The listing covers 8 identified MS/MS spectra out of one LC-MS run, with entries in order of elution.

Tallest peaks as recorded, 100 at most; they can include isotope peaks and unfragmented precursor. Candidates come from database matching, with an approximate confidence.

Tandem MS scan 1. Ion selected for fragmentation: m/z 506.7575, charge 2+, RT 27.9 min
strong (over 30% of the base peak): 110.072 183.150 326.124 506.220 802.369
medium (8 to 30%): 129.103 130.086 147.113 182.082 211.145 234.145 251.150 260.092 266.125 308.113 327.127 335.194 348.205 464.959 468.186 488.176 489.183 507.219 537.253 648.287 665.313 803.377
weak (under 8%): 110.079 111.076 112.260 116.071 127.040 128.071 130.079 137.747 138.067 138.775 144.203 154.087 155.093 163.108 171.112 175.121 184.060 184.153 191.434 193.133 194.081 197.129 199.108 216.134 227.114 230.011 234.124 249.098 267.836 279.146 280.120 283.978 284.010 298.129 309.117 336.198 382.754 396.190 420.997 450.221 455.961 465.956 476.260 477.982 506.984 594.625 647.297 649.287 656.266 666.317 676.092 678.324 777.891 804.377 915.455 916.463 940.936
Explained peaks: 147.11 [y1+] | 234.15 [y2+] | 335.19 [y3+] | 450.22 [y4+] | 537.25 [y5+] | 665.31 [y6+] | 802.37 [y7+] | 915.46 [y8+] | 211.15 [b2+] | 348.21 [b3+] | 476.26 [b4+] | 678.32 [b6+] | 129.10 [y1-H2O+] | 130.09 [y1-NH3+] | 216.13 [y2-H2O+] | 647.30 [y6-H2O+] | 648.29 [y6-NH3+] | 193.13 [b2-H2O+] | 183.15 [a2+] | 251.15 [int LH] | 266.13 [int HQ] | 468.19 [int HQSD] | 110.07 [immonium H] | 111.08 [immonium H isotope] | 184.15 [a2+ isotope] | 336.20 [y3+ isotope] | 649.29 [y6-NH3+ isotope] | 666.32 [y6+ isotope] | 803.38 [y7+ isotope] | 804.38 [y7+ 2nd isotope] | 916.46 [y8+ isotope]
Likeliest peptide: PLHQSDTSK
Posterior probability: 0.99
Alternative assignments: none found

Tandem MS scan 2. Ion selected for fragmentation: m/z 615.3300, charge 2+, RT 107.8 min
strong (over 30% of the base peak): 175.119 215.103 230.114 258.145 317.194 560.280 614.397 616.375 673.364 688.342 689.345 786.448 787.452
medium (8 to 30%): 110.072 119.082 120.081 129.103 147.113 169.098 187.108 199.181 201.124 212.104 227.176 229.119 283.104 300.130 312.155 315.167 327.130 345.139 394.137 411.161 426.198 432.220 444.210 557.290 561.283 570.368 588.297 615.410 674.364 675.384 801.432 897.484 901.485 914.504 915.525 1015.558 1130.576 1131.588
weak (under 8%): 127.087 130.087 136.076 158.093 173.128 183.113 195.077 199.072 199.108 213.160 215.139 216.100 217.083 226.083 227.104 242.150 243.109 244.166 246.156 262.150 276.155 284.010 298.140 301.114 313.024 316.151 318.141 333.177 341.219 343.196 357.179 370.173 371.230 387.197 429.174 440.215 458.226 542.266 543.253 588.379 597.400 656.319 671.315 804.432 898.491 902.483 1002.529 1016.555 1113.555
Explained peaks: 175.12 [y1+] | 246.16 [y2+] | 317.19 [y3+] | 432.22 [y4+] | 560.28 [y5+] | 673.36 [y6+] | 786.45 [y7+] | 914.50 [y8+] | 1015.56 [y9+] | 1130.58 [y10+] | 215.10 [b2+] | 316.15 [b3+] | 444.21 [b4+] | 557.29 [b5+] | 158.09 [y1-NH3+] | 542.27 [y5-H2O+] | 543.25 [y5-NH3+] | 897.48 [y8-NH3+] | 1113.56 [y10-NH3+] | 298.14 [b3-H2O+] | 426.20 [b4-H2O+] | 187.11 [a2+] | 199.07 [int DT-H2O] | 199.18 [int LL-CO] | 212.10 [int TQ-H2O] | 217.08 [int DT] | 227.18 [int LL] | 230.11 [int TQ] | 242.15 [int QL] | 327.13 [int DTQ-H2O] | 343.20 [int TQL] | 345.14 [int DTQ] | 357.18 [int LQD] | 458.23 [int DTQL] | 561.28 [y5+ isotope] | 674.36 [y6+ isotope] | 787.45 [y7+ isotope] | 898.49 [y8-NH3+ isotope] | 1016.56 [y9+ isotope] | 1131.59 [y10+ isotope]
Likeliest peptide: VDTQLLQDAAR
Posterior probability: 0.99
Alternative assignments: none found

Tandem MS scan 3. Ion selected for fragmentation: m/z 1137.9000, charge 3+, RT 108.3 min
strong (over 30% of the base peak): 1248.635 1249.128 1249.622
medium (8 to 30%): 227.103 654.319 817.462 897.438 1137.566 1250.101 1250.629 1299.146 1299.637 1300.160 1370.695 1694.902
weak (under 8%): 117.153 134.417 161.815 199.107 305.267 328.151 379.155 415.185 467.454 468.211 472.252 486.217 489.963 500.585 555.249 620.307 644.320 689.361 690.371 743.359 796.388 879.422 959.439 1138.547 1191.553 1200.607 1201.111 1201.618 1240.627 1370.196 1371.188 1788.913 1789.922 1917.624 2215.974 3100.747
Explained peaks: 689.36 [y6+] | 817.46 [y7+] | 1248.64 [y12+] | 1299.15 [y27++] | 1370.20 [y29++] | 227.10 [b2+] | 328.15 [b3+] | 415.19 [b4+] | 486.22 [b5+] | 743.36 [b8+] | 468.21 [b5-H2O+] | 555.25 [b6-H2O+] | 654.32 [b7-H2O+] | 796.39 [b9-H2O+] | 897.44 [b10-H2O+] | 199.11 [a2+] | 1137.57 [precursor+++] | 690.37 [y6+ isotope] | 1299.64 [y27++ isotope] | 1370.70 [y29++ isotope] | 1371.19 [y29++ 2nd isotope]
Likeliest peptide: PETSASVAATPPPSTASAPAAVNSSASADKPLSNMK isolated at M+1
Posterior probability: 0.90
Alternative assignments: none found

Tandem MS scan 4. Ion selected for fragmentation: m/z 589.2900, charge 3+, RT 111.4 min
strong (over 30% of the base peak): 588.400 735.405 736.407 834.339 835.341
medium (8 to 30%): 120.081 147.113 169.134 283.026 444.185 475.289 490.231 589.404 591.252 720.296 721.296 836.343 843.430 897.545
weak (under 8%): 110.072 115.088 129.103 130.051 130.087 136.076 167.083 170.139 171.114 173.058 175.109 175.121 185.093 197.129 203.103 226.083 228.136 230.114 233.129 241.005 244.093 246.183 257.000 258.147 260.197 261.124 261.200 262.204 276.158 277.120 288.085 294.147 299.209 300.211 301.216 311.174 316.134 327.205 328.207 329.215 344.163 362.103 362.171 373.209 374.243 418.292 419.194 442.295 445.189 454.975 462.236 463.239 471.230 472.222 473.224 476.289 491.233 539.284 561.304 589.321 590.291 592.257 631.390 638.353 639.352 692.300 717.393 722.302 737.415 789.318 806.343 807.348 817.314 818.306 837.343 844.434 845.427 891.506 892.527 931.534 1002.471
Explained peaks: 147.11 [y1+] | 246.18 [y2+] | 374.24 [y4+] | 475.29 [y5+] | 638.35 [y6+] | 735.41 [y7+] | 931.53 [y9+] | 444.19 [b4+] | 591.25 [b5+] | 720.30 [b6+] | 834.34 [b7+] | 129.10 [y1-H2O+] | 130.09 [y1-NH3+] | 299.21 [y3-H2O+] | 717.39 [y7-H2O+] | 817.31 [b7-NH3+] | 692.30 [a6+] | 806.34 [a7+] | 169.13 [int PV-CO] | 171.11 [int AV] | 173.06 [int DG] | 197.13 [int PV] | 226.08 [int EN-H2O] | 228.14 [int GAV] | 230.11 [int TGA] | 233.13 [int PY-CO] | 244.09 [int EN] | 261.12 [int PY] | 277.12 [int FE] | 288.09 [int DGD] | 311.17 [int NPV] | 344.16 [int PYT-H2O] | 362.17 [int PYT] | 419.19 [int PYTG] | 490.23 [int PYTGA] | 120.08 [immonium F] | 136.08 [immonium Y] | 170.14 [int PV-CO isotope] | 445.19 [b4+ isotope] | 476.29 [y5+ isotope] | 491.23 [int PYTGA isotope] | 592.26 [b5+ isotope] | 639.35 [y6+ isotope] | 721.30 [b6+ isotope] | 722.30 [b6+ 2nd isotope] | 736.41 [y7+ isotope] | 737.42 [y7+ 2nd isotope] | 807.35 [a7+ isotope] | 835.34 [b7+ isotope] | 836.34 [b7+ 2nd isotope] | 837.34 [b7+ 3rd isotope]
Likeliest peptide: RDGDFENPVPYTGAVK isolated at M+1
Posterior probability: 0.90
Alternative assignments: none found

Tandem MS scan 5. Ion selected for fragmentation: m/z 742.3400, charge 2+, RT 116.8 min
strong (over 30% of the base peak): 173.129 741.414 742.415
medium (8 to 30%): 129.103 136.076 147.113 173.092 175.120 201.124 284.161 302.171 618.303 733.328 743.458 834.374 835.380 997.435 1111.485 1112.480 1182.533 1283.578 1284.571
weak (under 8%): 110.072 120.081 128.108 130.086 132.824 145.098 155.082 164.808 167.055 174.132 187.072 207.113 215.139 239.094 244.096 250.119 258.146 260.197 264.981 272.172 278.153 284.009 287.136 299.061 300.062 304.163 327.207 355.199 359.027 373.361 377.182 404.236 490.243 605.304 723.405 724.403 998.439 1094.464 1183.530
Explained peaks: 175.12 [y1+] | 304.16 [y2+] | 490.24 [y3+] | 618.30 [y4+] | 733.33 [y5+] | 834.37 [y6+] | 997.44 [y7+] | 1111.49 [y8+] | 1182.53 [y9+] | 1283.58 [y10+] | 201.12 [b2+] | 302.17 [b3+] | 287.14 [y2-NH3+] | 1094.46 [y8-NH3+] | 284.16 [b3-H2O+] | 355.20 [b4-H2O+] | 173.13 [a2+] | 145.10 [int TA-CO] | 155.08 [int TA-H2O] | 173.09 [int TA] | 215.14 [int IT] | 244.10 [int DQ] | 136.08 [immonium Y] | 174.13 [a2+ isotope] | 835.38 [y6+ isotope] | 998.44 [y7+ isotope] | 1112.48 [y8+ isotope] | 1183.53 [y9+ isotope] | 1284.57 [y10+ isotope]
Likeliest peptide: SITANYTDQWER
Posterior probability: 0.90
Alternative assignments: none found

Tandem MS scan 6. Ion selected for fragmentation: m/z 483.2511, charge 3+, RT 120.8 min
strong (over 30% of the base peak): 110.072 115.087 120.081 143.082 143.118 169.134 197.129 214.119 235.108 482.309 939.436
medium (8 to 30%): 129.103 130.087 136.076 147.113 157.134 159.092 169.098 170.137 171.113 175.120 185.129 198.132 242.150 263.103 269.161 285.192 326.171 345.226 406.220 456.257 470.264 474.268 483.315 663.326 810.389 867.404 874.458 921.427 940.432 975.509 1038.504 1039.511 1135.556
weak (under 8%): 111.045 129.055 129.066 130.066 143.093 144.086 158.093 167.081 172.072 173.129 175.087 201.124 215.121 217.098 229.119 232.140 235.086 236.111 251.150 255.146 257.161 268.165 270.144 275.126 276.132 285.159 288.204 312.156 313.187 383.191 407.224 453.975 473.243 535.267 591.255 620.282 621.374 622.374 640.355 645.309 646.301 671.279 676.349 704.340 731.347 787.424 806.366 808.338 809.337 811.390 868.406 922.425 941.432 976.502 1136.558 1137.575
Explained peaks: 269.16 [y2+] | 406.22 [y3+] | 535.27 [y4+] | 663.33 [y5+] | 810.39 [y6+] | 939.44 [y7+] | 1038.50 [y8+] | 1135.56 [y9+] | 143.08 [b2+] | 214.12 [b3+] | 313.19 [b4+] | 251.15 [y2-H2O+] | 645.31 [y5-H2O+] | 646.30 [y5-NH3+] | 921.43 [y7-H2O+] | 115.09 [a2+] | 285.19 [a4+] | 242.15 [int AAV] | 268.17 [int AVP] | 326.17 [int PVE] | 473.24 [int PVEF] | 110.07 [immonium H] | 120.08 [immonium F] | 144.09 [b2+ isotope] | 215.12 [b3+ isotope] | 407.22 [y3+ isotope] | 811.39 [y6+ isotope] | 922.43 [y7-H2O+ isotope] | 940.43 [y7+ isotope] | 941.43 [y7+ 2nd isotope] | 1039.51 [y8+ isotope] | 1136.56 [y9+ isotope]
Likeliest peptide: AAAVPVEFQEHHL
Posterior probability: 0.99
Alternative assignments: none found

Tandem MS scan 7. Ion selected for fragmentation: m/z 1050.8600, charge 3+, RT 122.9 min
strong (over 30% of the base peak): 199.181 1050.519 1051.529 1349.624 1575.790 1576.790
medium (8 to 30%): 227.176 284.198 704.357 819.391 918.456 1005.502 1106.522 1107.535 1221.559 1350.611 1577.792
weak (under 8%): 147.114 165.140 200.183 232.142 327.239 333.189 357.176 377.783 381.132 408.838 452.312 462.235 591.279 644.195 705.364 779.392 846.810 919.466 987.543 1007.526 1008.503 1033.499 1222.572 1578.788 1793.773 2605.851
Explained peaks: 232.14 [y2+] | 333.19 [y3+] | 462.24 [y4+] | 591.28 [y5+] | 704.36 [y6+] | 819.39 [y7+] | 918.46 [y8+] | 1005.50 [y9+] | 1106.52 [y10+] | 1221.56 [y11+] | 1349.62 [y13+] | 1575.79 [b14+] | 779.39 [b14-H2O++] | 199.18 [int IL-CO] | 227.18 [int IL] | 284.20 [int ILG] | 357.18 [int LGAD] | 200.18 [int IL-CO isotope] | 705.36 [y6+ isotope] | 919.47 [y8+ isotope] | 1107.54 [y10+ isotope] | 1222.57 [y11+ isotope] | 1576.79 [b14+ isotope] | 1577.79 [b14+ 2nd isotope] | 1578.79 [b14+ 3rd isotope]
Likeliest peptide: [+42.0106]-KTGTAEMSSILEERILGADTSVDLEETGR
Posterior probability: 0.90
Alternative assignments: none found

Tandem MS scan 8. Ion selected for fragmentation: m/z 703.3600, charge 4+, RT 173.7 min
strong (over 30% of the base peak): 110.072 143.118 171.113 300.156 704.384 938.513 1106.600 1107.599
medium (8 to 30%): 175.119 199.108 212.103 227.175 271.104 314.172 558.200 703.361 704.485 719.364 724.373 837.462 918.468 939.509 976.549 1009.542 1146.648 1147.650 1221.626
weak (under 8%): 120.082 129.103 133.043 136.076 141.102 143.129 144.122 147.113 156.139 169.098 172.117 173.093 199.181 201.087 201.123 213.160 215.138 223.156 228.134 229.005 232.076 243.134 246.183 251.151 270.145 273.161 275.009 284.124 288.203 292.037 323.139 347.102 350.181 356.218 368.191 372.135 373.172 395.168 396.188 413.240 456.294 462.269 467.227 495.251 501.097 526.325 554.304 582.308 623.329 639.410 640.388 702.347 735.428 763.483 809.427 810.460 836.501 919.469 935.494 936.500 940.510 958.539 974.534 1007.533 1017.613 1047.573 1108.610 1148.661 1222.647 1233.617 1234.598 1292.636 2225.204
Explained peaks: 271.10 [y2+] | 467.23 [y4+] | 623.33 [y5+] | 724.37 [y6+] | 837.46 [y7+] | 938.51 [y8+] | 1009.54 [y9+] | 1106.60 [y10+] | 1221.63 [y11+] | 171.11 [b2+] | 300.16 [b3+] | 413.24 [b4+] | 526.33 [b5+] | 639.41 [b6+] | 1017.61 [b10+] | 1146.65 [b11+] | 143.12 [a2+] | 703.36 [precursor++++] | 141.10 [int PA-CO] | 169.10 [int PA] | 173.09 [int AT] | 199.18 [int LL-CO] | 201.09 [int AE] | 215.14 [int TL] | 223.16 [int LH-CO] | 227.18 [int LL] | 232.08 [int C[+57.0215]A] | 243.13 [int EL] | 251.15 [int LH] | 270.15 [int PAT] | 284.12 [int ADP] | 314.17 [int AEL] | 347.10 [int N[+0.9840]C[+57.0215]A] | 356.22 [int ELL] | 395.17 [int HGAE] | 110.07 [immonium H] | 133.04 [immonium C(cam)] | 144.12 [a2+ isotope] | 172.12 [b2+ isotope] | 939.51 [y8+ isotope] | 940.51 [y8+ 2nd isotope] | 1107.60 [y10+ isotope] | 1108.61 [y10+ 2nd isotope] | 1147.65 [b11+ isotope] | 1148.66 [b11+ 2nd isotope]
Likeliest peptide: VAELLLLHGAEPN[+0.9840]C[+57.0215]ADPATLTRPVHD
Posterior probability: 0.95
Alternative assignments: none found

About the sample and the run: The sample comes from Homo sapiens. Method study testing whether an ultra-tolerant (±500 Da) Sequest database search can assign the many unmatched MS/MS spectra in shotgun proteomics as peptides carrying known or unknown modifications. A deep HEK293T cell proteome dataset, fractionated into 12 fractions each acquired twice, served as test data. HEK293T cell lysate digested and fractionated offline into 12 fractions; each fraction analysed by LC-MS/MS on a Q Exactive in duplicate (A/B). Recorded for this sample: strain: HEK293T; material: cells; method: Q Exactive, data-dependent MS/MS. The technique used to fragment the peptides was HCD.